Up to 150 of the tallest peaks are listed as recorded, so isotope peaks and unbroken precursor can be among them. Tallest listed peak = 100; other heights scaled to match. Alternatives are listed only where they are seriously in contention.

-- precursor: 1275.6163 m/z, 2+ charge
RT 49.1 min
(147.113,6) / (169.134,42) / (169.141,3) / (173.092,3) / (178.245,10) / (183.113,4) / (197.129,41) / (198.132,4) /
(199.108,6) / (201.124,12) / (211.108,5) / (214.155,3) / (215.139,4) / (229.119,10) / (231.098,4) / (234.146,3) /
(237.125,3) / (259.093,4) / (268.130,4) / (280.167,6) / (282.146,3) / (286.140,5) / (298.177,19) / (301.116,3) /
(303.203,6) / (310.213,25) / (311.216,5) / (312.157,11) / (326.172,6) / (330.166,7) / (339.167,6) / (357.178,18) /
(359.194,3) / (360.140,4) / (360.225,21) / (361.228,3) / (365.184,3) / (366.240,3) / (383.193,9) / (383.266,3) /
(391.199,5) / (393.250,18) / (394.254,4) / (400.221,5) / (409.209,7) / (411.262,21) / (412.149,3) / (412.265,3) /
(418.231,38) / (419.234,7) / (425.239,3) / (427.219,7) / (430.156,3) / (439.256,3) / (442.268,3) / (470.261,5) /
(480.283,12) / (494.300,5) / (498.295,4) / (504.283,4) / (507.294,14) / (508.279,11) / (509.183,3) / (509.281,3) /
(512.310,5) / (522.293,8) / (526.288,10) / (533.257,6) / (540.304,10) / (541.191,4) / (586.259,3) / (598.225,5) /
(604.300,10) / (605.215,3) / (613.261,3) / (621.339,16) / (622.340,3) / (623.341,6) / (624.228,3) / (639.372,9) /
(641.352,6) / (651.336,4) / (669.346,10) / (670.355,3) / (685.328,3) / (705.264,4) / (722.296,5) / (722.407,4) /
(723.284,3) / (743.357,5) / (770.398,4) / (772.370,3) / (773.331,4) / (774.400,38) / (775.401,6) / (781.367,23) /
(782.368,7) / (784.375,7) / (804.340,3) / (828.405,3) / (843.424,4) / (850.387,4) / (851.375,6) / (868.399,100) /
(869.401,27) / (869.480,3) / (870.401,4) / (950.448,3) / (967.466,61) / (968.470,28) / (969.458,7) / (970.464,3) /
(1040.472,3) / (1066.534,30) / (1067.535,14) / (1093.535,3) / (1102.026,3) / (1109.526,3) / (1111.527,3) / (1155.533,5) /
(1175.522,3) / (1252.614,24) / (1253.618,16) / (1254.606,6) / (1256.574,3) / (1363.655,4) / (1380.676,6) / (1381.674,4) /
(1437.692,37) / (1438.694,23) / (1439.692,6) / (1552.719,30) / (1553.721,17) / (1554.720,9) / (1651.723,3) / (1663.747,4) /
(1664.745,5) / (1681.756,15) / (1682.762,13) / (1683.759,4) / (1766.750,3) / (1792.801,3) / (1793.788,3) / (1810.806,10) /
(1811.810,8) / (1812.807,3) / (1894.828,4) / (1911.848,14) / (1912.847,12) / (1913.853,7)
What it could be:
1. EVTPVLTEEN[Deamidated]GQWVVSC[Carbamidomethyl]NFGGVK (confidence 99%)
Monoisotopic mass: 2549.2108 Da; Precursor error: +2.8 ppm; Intensity explained: 70%; Stretches of unproven order: E1-V2, G21-V22
Annotation: y1 147.113 | PV-CO internal 169.134 | PV internal 197.129 | PV internal M+1 198.132 | TP internal 199.108 | a2 201.124 | b2-H2O 211.108 | LT internal 215.139 | b2 229.119 | TE internal 231.098 | EE internal 259.093 | VTP-H2O internal 280.167 | VTP internal 298.177 | N[Deamidated]GQ internal 301.116 | y3 303.203 | PVL internal 310.213 | PVL internal M+1 311.216 | b3-H2O 312.157 | b3 330.166 | TEE internal 360.140 | y4 360.225 | y4 M+1 361.228 | b4-H2O 409.209 | TPVL internal 411.262 | TPVL internal M+1 412.265 | b4 427.219 | EN[Deamidated]GQ internal 430.156 | a5 498.295 | y5 507.294 | b5-H2O 508.279 | SC[Carbamidomethyl]NF internal 509.183 | b5-H2O M+1 509.281 | b5 526.288 | PVLTE internal 540.304 | y6 621.339 | y6 M+1 622.340 | b6 639.372 | PVLTEE internal 669.346 | PVLTEE internal M+1 670.355 | b7-H2O 722.407 | y7 781.367 | y7 M+1 782.368 | y8-H2O 850.387 | y8-NH3 851.375 | y8 868.399 | y8 M+1 869.401 | y8 M+2 870.401 | y9-NH3 950.448 | y9 967.466 | y9 M+1 968.470 | y10 1066.534 | y10 M+1 1067.535 | y20-H2O++ 1102.026 | y11 1252.614 | y11 M+1 1253.618 | y12-NH3 1363.655 | y12 1380.676 | y12 M+1 1381.674 | y13 1437.692 | y13 M+1 1438.694 | y13 M+2 1439.692 | y14 1552.719 | y14 M+1 1553.721 | y14 M+2 1554.720 | y15-H2O 1663.747 | y15-NH3 1664.745 | y15 1681.756 | y15 M+1 1682.762 | y15 M+2 1683.759 | y16-H2O 1792.801 | y16 1810.806 | y16 M+1 1811.810 | y16 M+2 1812.807 | y17-NH3 1894.828 | y17 1911.848 | y17 M+1 1912.847 | y17 M+2 1913.853

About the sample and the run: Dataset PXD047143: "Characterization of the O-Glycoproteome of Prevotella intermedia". The sample originates from Prevotella intermedia ATCC 25611 = DSM 20706. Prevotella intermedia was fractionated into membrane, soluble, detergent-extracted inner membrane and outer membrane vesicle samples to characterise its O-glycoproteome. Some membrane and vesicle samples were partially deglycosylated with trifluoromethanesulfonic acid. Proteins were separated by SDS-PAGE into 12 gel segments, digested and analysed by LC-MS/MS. Enzyme: trypsin. The instrument used was Orbitrap Fusion Lumos.